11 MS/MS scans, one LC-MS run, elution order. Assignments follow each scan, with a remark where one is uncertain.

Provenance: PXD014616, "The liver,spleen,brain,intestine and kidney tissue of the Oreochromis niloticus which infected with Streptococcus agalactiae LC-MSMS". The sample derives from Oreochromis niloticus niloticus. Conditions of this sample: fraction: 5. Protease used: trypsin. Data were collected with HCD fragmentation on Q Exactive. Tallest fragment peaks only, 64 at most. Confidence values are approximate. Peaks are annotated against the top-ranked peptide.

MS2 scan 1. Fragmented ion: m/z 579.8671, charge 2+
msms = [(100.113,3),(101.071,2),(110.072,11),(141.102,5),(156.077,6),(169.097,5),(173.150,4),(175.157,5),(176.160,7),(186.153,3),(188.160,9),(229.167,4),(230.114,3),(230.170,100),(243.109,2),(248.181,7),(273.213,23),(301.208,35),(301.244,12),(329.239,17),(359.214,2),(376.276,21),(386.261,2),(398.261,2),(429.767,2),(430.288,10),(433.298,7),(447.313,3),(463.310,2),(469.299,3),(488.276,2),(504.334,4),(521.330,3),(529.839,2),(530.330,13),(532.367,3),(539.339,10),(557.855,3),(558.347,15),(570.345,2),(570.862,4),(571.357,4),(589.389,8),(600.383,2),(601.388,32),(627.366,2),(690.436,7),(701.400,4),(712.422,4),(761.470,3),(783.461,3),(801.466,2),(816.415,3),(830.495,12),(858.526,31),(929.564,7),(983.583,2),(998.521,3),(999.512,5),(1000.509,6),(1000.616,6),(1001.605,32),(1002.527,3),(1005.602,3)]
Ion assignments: tag ion (230.170); y4 (601.388); y1 (376.276); b1 (329.239); b3 (558.347); y6 (830.495); a1 (301.244); b2 (430.288); y2 (433.298); p-NH3²⁺ (571.357); y3 (504.334); y5-NH3 (712.422); p-H2O²⁺ (570.862); b6 (783.461); imm(Q) (101.071)
Best candidate: (tmt)-VTQPAGK(tmt) - probable
Formula: C46[13C]8H93N11[15N]2O14
Backbone bonds with an ion: 6 of 6
Neutral mass: 1157.720 Da
Order not shown by the fragments: none

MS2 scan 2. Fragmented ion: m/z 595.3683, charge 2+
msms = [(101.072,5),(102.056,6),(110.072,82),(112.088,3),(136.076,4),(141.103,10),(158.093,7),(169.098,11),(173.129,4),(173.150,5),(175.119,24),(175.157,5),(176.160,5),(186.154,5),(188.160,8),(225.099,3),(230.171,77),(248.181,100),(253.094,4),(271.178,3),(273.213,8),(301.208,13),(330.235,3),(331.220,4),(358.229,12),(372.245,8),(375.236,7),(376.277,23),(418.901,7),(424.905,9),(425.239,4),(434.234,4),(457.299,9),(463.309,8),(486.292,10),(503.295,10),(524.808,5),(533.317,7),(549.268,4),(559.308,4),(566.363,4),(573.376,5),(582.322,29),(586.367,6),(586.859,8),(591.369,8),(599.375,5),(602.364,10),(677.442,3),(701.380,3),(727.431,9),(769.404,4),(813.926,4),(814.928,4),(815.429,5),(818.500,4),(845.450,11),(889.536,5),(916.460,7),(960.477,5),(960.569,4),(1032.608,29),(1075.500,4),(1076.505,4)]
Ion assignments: tag ion (230.171); y1 (376.277); b1 (301.208); b3 (486.292); b5 (727.431); y2 (463.309); p-NH3²⁺ (586.859); a1 (273.213); y3 (591.369); b2 (372.245); p-H2O²⁺ (586.367); y6 (889.536); imm(Q) (101.072); b4 (599.375); y5 (818.500)
Best candidate: (tmt)-AANLQSK(tmt) - favoured; alternatively (tmt)-AAQVQSK(tmt) - outside chance
Different peptides fit this precursor.
Neutral mass: 1188.722 Da

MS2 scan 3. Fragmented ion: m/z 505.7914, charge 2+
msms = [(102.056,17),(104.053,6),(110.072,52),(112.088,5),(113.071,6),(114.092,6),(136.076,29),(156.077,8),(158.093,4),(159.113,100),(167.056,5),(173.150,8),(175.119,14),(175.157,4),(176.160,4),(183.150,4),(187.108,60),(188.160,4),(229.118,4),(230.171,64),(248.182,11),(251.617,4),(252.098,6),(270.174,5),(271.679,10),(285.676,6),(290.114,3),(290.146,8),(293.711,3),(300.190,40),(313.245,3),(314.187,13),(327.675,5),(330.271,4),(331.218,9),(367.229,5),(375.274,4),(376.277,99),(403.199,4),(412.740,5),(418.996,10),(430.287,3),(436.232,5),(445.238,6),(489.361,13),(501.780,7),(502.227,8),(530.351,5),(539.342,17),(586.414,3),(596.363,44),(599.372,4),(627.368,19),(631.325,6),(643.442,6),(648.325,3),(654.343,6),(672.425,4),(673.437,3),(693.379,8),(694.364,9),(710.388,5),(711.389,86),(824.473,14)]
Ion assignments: -
Best candidate: no peptide assigned
Neutral mass: 1009.568 Da

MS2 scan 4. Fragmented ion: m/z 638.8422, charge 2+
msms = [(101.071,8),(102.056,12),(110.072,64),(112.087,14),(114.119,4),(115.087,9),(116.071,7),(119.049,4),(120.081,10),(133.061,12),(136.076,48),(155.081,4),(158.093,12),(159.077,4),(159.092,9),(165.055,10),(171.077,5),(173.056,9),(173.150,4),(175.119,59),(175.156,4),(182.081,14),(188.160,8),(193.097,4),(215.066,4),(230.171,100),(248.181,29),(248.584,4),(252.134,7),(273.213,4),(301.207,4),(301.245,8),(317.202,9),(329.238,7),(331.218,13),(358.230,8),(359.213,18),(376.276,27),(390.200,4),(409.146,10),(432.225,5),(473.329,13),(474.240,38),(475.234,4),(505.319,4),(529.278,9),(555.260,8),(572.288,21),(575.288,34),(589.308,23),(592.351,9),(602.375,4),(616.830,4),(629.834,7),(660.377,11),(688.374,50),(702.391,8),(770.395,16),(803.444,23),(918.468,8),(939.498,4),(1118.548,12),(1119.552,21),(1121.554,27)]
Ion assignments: tag ion (230.171); y1 (175.119); b4 (688.374); imm(Y) (136.076); b2 (474.240); b3 (575.288); y5 (589.308); y7 (803.444); y5-NH3 (572.288); b1 (359.213); imm(R-NH3) (112.087); a1 (331.218); y1-NH3 (158.093); imm(E) (102.056); a4 (660.377); y8 (918.468); y6 (702.391); PPG internal (252.134); p-H2O²⁺ (629.834); y4-NH3 (475.234); b7 (939.498)
Best candidate: (tmt)-EDTLPPGYR - probable
Formula: C54[13C]4H90N13[15N]O18
Backbone bonds with an ion: 6 of 8
Neutral mass: 1275.670 Da
Order not shown by the fragments: P5-G7

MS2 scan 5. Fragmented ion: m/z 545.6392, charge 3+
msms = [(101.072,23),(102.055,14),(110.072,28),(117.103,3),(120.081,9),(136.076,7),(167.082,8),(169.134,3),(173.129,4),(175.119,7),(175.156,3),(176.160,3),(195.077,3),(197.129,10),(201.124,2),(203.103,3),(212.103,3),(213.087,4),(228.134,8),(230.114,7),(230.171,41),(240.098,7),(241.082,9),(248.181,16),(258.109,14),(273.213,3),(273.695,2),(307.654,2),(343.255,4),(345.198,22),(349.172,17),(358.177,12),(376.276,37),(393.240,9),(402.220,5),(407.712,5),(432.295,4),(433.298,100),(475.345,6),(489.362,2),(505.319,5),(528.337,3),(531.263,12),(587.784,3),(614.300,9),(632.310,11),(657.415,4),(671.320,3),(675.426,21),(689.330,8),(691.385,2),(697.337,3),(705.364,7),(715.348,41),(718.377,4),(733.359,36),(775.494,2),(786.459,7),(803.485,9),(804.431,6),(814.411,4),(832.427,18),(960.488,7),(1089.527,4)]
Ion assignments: -
Best candidate: none found
Neutral mass: 1633.896 Da

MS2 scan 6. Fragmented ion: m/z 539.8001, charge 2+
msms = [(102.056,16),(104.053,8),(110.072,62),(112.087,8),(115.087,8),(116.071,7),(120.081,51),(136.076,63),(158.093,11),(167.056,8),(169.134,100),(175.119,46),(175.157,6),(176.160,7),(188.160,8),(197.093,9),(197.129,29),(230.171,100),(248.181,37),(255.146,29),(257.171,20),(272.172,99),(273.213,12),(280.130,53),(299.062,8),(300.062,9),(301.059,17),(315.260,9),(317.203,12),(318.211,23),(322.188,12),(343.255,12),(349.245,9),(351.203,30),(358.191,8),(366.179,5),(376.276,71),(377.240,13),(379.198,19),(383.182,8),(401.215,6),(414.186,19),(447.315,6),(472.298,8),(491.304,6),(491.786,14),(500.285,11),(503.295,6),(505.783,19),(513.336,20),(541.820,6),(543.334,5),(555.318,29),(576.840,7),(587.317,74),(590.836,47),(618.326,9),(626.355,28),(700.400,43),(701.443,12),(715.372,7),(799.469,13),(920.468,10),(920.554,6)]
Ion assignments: -
Best candidate: not identified
Neutral mass: 1077.586 Da

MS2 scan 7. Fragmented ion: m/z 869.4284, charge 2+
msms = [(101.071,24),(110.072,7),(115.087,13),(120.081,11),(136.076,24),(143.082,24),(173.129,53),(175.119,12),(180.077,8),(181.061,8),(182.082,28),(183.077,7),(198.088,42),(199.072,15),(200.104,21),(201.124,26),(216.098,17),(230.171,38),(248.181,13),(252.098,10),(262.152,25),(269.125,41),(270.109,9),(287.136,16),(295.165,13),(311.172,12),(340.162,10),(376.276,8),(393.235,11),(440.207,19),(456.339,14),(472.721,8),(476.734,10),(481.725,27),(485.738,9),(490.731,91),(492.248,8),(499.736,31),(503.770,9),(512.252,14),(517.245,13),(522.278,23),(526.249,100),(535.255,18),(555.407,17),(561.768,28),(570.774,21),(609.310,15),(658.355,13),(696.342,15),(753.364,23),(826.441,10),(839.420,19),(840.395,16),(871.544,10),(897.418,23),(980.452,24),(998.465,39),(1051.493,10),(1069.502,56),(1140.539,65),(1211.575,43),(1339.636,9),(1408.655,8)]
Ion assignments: -
Best candidate: no reliable match
Neutral mass: 1736.842 Da

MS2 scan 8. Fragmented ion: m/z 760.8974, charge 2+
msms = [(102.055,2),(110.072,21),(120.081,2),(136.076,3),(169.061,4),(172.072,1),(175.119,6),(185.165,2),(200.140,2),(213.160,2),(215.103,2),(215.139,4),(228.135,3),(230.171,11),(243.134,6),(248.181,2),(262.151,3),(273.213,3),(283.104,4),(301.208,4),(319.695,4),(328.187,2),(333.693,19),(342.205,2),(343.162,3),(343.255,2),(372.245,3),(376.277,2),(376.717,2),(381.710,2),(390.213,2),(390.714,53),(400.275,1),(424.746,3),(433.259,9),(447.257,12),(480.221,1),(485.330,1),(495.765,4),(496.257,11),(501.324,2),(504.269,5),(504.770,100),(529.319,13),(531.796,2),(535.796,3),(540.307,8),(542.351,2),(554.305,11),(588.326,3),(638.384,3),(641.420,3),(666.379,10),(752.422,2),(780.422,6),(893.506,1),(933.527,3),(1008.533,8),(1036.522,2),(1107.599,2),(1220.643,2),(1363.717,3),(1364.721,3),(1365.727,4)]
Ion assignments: -
Best candidate: unknown
Neutral mass: 1519.780 Da

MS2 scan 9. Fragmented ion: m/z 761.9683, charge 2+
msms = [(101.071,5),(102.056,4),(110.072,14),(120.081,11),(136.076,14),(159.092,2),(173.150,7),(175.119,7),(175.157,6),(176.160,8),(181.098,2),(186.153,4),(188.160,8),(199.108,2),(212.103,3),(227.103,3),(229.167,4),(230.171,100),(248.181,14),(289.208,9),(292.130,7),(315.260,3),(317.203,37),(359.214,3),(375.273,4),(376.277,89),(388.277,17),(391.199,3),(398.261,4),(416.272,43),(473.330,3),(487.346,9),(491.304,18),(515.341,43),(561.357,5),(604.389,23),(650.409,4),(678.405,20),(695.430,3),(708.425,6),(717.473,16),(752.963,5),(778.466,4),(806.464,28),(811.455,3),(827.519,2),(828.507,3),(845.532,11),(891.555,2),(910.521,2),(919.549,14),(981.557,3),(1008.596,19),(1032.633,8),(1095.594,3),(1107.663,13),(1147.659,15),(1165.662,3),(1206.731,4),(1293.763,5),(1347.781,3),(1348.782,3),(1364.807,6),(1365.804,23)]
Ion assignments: -
Best candidate: unidentified
Neutral mass: 1521.922 Da

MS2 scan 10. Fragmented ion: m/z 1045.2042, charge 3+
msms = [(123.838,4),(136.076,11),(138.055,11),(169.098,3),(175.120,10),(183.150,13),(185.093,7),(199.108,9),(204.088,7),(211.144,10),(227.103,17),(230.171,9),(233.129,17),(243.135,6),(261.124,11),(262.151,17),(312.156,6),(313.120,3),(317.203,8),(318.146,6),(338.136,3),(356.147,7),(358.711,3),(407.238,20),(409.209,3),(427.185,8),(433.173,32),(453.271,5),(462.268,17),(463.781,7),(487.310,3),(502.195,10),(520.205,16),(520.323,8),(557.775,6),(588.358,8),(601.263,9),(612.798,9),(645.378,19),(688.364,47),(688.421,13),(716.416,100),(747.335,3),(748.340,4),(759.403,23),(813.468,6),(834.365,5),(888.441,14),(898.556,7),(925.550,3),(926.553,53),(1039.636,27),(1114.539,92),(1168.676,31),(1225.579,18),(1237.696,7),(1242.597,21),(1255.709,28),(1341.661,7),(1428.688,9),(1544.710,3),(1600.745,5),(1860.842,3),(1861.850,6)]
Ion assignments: -
Best candidate: unidentified
Neutral mass: 3132.591 Da

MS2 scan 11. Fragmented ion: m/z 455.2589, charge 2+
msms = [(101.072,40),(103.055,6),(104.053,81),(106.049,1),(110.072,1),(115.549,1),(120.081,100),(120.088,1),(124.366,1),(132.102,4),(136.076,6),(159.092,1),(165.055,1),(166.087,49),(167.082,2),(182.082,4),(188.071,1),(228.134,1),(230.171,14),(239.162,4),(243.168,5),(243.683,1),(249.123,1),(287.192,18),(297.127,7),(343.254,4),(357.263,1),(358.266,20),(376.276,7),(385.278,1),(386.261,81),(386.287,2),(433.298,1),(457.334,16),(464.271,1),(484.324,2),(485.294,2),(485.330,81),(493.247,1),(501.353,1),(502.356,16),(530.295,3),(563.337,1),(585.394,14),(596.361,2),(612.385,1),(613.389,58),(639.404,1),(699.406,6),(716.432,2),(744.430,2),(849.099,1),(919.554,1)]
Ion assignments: -
Best candidate: unassigned
Neutral mass: 908.503 Da